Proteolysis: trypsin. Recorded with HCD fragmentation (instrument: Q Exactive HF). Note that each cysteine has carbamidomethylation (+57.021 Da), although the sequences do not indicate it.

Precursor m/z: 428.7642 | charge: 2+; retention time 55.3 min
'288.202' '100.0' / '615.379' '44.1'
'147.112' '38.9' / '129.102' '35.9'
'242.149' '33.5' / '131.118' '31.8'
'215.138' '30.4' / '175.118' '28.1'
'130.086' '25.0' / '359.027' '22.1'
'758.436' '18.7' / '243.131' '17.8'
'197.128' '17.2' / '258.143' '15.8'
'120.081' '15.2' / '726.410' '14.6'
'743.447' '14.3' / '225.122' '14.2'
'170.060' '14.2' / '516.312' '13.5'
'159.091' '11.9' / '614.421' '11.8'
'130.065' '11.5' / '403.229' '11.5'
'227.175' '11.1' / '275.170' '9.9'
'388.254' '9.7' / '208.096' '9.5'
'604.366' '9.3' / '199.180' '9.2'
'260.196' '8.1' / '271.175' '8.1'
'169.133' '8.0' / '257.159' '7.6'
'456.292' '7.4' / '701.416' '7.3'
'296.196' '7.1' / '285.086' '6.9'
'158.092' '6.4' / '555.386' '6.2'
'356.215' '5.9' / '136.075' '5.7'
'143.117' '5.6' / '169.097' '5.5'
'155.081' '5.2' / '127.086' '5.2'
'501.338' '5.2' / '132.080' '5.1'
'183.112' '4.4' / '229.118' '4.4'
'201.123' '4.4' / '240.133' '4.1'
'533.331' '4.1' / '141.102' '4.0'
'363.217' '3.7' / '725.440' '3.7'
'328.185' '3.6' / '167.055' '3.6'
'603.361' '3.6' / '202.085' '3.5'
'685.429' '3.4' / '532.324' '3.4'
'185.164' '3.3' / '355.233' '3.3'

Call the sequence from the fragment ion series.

The precursor, m/z 428.7642 with charge state 2+, has neutral mass 855.514 Da.

Start at 19.018 (water plus a proton) and follow the y series from the C-terminus:
y1 175.118: +156.100 = R
y2 288.202: +113.084 = L/I
y3 403.229: +115.027 = D
y4 516.312: +113.083 = L/I
y5 615.379: +99.067 = V
The last y ion falls 241.14 short of MH+, which corresponds to a mass that would fit L/I + Q

So far the sequence reads {241.14}VLDLR, with masses in place of the unread parts. Mass does not tell L from I, so L stands for either.

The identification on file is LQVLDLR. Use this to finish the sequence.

241.14 Da is LQ, whose residues add up to 241.143.
Peptide mass: 855.518 Da (calculated).

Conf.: very strong, 99%
Fragment ions: y1-NH3 = 158.092, y1 = 175.118, b2-NH3 = 225.122, b2 = 242.149, y2-NH3 = 271.175, y2 = 288.202, int(VLD) = 328.185, y6-H2O^2 = 363.217, y3 = 403.229, y4 = 516.312, y5 = 615.379, y6-NH3 = 726.410